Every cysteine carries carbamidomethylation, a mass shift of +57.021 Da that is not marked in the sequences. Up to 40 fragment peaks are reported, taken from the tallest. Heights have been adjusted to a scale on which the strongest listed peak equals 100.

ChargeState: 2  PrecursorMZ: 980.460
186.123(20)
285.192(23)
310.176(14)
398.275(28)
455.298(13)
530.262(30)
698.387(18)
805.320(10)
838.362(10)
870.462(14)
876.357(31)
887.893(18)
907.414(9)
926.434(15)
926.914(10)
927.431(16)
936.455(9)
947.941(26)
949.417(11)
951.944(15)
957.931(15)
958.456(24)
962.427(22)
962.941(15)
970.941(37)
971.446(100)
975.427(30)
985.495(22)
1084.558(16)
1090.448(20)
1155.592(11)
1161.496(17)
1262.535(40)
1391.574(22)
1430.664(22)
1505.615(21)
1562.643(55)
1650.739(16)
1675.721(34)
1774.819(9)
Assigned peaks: 310.176 y2 +YK, 530.262 y4 +GY, 805.320 y6 +CD, 876.357 y7 +A, 975.427 y8 +V, 1090.448 y9 +D, 1161.496 y10 +A, 1262.535 y11 +T, 1391.574 y12 +E, 1505.615 y13 +N, 1562.643 y14 +G, 1675.721 y15 +L, 838.362 y15^2, 1774.819 y16 +V, 887.893 y16^2, 951.944 y17^2 +K, 186.123 b2 +GK, 285.192 b3 +V, 398.275 b4 +L, 455.298 b5 +G, 698.387 b7 +NE, 870.462 b9 +TA, 985.495 b10 +D, 1084.558 b11 +V, 1155.592 b12 +A, 1430.664 b14 +CD, 1650.739 b16 +GY, 907.414 b17^2 +Y, 971.446 p-H2O^2
Plausible peptides:
* GKVLGNETADVACDGYYK, probability 99%
Chemical formula: C84H130N22O30S | Monoisotopic mass: 1958.9044 Da | Share of listed intensity explained: 78% | Cleavages seen: 15 of 17 | Measured neutral mass: 1958.905 Da

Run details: Sample details: run type: standard. Precursors were fragmented using HCD. No biological sample was used; the peptides were synthesised.